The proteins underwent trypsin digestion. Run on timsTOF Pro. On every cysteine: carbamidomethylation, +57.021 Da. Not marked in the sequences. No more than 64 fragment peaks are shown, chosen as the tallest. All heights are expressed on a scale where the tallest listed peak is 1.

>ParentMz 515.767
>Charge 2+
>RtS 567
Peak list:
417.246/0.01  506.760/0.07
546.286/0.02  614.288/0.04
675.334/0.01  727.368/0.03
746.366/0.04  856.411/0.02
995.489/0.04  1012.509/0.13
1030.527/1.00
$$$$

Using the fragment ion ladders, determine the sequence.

From precursor m/z 515.767 and charge 2+, the neutral mass comes to 1029.519 Da.

y series, read from the C-terminus, starting from water plus a proton (19.018):
y? 417.246: +398.228 = residues not identified by this step
y? 546.286: +129.040 = E
y? 675.334: +129.048 = E
y? 746.366: +71.032 = A
Final y -> MH+: 284.16 = tentatively Q + R, order unknown

With a proton (1.007) as the starting point, the b ladder from the N-terminus reads:
b? 614.288: +613.281 = residues not identified by this step
b? 727.368: +113.080 = L/I
b? 856.411: +129.043 = E
Delta mass, final b ion to full peptide (MH+ minus water): 156.11 = R

Combined: [gap 284.16]AEELER. These steps give only the mass of each gap. L = Leu or Ile.

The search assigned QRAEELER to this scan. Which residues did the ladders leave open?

The gap of 284.16 is QR, calculated 284.160.
Peptide mass: 1029.520 Da (calculated).

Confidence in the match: 0.99
Fragment matches:
ion	m/z
y3	417.246
parent-H2O++	506.760
y4	546.286
b5	614.288
y5	675.334
b6	727.368
y6	746.366
b7	856.411
parent	1030.527